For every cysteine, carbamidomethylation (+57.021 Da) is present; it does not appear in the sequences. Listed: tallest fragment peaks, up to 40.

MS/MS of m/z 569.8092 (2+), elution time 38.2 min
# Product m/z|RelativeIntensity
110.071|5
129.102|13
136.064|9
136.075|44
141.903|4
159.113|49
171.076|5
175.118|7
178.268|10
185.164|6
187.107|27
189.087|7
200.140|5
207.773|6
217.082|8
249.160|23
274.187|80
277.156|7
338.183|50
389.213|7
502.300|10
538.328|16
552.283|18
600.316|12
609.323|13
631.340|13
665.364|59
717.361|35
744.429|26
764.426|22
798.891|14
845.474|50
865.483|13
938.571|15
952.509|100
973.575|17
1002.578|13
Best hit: SVSTVIVDYR
Posterior probability: 99%
Molecular formula: C50H83N13O17
Theoretical neutral mass: 1137.6030 Da
Cleavages seen: 7 of 9
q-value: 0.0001
Source protein: Large ribosomal subunit protein uL10 (rplJ, P66048)
Cleavage: one end was not made by the enzyme
Residues whose order the peaks leave open: S1-V2, V7-D8
Explained peaks: 952.509: y8, 665.364: y5, 338.183: y2, 159.113: a2, 136.075: immonium Y, 187.107: b2, 764.426: y6, 552.283: y4, 865.483: y7, 175.118: y1, 189.087: internal ST, 171.076: internal ST-H2O

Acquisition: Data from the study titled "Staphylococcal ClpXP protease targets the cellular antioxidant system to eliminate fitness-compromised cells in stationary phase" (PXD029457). The biological source of the sample is Staphylococcus aureus. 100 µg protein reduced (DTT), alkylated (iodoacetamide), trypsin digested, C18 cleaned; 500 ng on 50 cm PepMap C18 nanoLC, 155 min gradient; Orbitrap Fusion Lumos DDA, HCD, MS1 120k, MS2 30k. Cleavage enzyme: trypsin. MS/MS acquired on Orbitrap Fusion Lumos.